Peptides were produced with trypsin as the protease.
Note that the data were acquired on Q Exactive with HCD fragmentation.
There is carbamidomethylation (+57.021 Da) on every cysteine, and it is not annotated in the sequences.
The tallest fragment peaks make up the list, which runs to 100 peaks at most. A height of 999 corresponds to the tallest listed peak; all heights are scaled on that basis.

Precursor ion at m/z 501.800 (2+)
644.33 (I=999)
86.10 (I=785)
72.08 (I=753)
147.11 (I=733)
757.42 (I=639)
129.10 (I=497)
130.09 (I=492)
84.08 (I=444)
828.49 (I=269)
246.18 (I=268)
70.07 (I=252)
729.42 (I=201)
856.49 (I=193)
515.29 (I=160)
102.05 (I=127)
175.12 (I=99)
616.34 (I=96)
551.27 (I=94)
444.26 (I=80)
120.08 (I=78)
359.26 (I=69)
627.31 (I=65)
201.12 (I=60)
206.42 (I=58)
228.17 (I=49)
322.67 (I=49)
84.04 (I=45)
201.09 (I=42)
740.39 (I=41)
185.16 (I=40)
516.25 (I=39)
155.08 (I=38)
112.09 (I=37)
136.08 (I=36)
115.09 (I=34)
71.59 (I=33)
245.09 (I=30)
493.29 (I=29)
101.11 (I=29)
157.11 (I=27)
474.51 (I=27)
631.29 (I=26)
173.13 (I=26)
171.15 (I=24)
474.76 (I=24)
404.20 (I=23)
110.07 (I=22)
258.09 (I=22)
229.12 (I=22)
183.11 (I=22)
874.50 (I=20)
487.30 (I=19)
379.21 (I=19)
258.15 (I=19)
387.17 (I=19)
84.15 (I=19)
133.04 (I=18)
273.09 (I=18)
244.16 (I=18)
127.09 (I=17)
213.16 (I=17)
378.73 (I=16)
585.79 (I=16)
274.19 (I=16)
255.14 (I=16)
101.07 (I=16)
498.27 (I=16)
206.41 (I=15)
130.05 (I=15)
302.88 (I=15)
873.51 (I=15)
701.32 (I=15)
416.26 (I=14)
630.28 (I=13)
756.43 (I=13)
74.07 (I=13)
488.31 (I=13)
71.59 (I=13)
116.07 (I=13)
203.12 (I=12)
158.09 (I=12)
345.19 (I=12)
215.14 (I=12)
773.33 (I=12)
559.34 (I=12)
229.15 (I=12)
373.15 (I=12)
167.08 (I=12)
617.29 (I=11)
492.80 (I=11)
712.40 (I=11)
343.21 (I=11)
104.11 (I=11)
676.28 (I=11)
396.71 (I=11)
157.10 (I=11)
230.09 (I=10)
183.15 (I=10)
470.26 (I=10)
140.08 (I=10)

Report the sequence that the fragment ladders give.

Precursor neutral mass is 1001.585 Da (m/z 501.800, charge state 2+).

y ladder as read from the C-terminus, with water plus a proton (19.018) as the base:
y1 147.11: +128.09 = K
y2 246.18: +99.07 = V
y3 359.26: +113.08 = L/I
y4 488.31: +129.05 = a gap consistent with E
y5 559.34: +71.03 = A
From the end of the y ladder to the whole peptide (MH+): 443.25 = a gap (residues unknown)

The b ions, taken from the N-terminus, build up from a proton (1.007):
b? 345.19: +344.18 = a gap (residues unknown)
b? 444.26: +99.07 = V
b? 515.29: +71.03 = A
b? 644.33: +129.04 = a gap consistent with E
b? 757.42: +113.09 = L/I
b? 856.49: +99.07 = V
Mass difference, last b ion to MH+ minus H2O: 128.09 = K

Together the steps give {344.18}VA{129.04}LVK, with each open stretch written as its mass. I and L are not distinguished.

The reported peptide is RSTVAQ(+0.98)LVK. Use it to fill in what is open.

344.18 = RST (calculated 344.181)
129.04 = Q(+0.98) (calculated 129.043)
The peptide's calculated mass is 1001.587 Da.

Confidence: very strong
Ion assignments: y1 = 147.11, y2 = 246.18, y3 = 359.26, y4 = 488.31, y5 = 559.34, b3 = 345.19, b4 = 444.26, b5 = 515.29, b5++ = 258.15, b6 = 644.33, b6++ = 322.67, b7 = 757.42, b7++ = 379.21, b8 = 856.49, y1-H2O = 129.10, y1-NH3 = 130.09, y2-H2O = 228.17, y2-NH3 = 229.15, b5-NH3 = 498.27, b6-NH3 = 627.31, b7-NH3 = 740.39, a4 = 416.26, a5 = 487.30, a6 = 616.34, a7 = 729.42, a8 = 828.49, prec-H2O++ = 492.80, prec-NH3++ = 493.29, internal TV-CO = 173.13, internal TV-H2O = 183.11, internal LV-CO = 185.16, internal AQ(+0.98) = 201.09, internal TV = 201.12, internal LV = 213.16, Imm-V = 72.08, Imm-K-NH3 = 84.08, Imm-L/I = 86.10, Imm-K = 101.11, Imm-R-NH3 = 112.09